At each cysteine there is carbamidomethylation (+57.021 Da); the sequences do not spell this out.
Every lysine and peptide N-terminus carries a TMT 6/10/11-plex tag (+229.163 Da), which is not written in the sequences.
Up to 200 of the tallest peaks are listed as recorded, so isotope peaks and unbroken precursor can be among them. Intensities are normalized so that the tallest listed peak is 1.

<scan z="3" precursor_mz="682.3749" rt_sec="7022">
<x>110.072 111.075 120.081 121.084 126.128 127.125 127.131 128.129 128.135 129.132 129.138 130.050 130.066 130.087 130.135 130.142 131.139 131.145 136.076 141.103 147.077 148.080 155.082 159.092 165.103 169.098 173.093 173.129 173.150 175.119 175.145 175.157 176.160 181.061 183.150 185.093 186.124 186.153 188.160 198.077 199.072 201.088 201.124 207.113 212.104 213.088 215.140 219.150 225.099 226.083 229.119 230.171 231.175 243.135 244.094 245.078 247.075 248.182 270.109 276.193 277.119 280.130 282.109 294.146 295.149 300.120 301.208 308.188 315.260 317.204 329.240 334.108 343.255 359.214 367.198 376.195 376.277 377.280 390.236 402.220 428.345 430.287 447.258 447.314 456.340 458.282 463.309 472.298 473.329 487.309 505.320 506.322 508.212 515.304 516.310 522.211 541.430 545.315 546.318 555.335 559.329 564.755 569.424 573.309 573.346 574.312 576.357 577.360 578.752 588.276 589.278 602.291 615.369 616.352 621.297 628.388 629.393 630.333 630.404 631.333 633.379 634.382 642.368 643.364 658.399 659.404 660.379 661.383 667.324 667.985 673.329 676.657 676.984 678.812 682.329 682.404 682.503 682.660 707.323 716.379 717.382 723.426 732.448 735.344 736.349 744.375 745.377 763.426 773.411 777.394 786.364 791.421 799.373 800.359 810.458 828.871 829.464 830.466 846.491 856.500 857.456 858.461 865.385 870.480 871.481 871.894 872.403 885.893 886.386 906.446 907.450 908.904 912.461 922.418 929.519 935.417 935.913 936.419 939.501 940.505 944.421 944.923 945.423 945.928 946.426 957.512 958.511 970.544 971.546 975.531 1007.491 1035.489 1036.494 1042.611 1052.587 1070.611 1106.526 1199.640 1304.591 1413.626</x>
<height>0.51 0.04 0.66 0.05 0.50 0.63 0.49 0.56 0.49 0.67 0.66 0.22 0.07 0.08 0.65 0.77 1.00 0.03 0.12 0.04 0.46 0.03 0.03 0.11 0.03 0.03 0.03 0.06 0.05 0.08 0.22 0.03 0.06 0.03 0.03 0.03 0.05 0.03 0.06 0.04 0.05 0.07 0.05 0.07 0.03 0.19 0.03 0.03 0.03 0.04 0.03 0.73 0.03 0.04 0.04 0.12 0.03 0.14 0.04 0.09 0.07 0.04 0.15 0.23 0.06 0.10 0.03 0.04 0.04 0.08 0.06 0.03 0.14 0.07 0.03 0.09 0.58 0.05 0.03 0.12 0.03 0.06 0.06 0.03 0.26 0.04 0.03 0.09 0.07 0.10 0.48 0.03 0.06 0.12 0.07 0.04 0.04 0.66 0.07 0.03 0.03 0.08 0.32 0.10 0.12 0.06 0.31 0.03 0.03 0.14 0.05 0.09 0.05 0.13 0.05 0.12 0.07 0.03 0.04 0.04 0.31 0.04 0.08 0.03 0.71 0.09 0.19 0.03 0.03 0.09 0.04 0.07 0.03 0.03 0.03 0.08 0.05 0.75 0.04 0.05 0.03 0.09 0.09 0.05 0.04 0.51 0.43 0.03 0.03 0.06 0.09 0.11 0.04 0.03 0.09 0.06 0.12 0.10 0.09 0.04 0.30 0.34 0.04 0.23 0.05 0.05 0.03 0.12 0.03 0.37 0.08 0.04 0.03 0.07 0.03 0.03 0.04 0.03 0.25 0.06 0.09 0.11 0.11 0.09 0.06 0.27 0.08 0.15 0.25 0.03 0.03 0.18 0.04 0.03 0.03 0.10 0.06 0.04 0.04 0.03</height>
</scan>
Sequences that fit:
* SIDLPDSLENVQEK | 99%
Molecular formula: C83[13C]8H151N19[15N]2O31; Explained intensity: 46%; Backbone bonds with an ion: 12 of 13; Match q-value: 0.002; Protein: GTP-binding protein RHO1 (RHO1, P06780); Precursor neutral mass: 2044.103 Da; Termini: one end was not made by the enzyme
Marked peaks: 376.277 -> y1; 505.320 -> y2; 633.379 -> y3; 732.448 -> y4; 846.491 -> y5; 975.531 -> y6; 317.204 -> b1; 430.287 -> b2; 545.315 -> b3; 658.399 -> b4; 870.480 -> b6; 957.512 -> b7; 1199.640 -> b9; 487.309 -> y2-18; 615.369 -> y3-18; 616.352 -> y3-17; 308.188 -> y3-18(2+); 829.464 -> y5-17; 939.501 -> b7-18; 1052.587 -> b8-18; 630.404 -> a4; 929.519 -> a7; 282.109 -> internal PDS-18; 300.120 -> internal PDS; 230.171 -> cleaved tag; 126.128 -> reporter; 127.125 -> reporter; 127.131 -> reporter; 128.129 -> reporter; 128.135 -> reporter; 129.132 -> reporter; 129.138 -> reporter; 130.135 -> reporter; 130.142 -> reporter; 131.139 -> reporter; 131.145 -> reporter; 231.175 -> cleaved tag+i; 377.280 -> y1+i; 506.322 -> y2+i; 546.318 -> b3+i; 634.382 -> y3+i; 659.404 -> b4+i; 830.466 -> y5-17+i; 871.481 -> b6+i; 940.505 -> b7-18+i; 958.511 -> b7+i

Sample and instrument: The sample material stems from Saccharomyces cerevisiae. Recorded for this sample: strain: BY4743 (diploid); material: isolated nuclei. Digestion of the proteins employed trypsin. MS used: Q Exactive.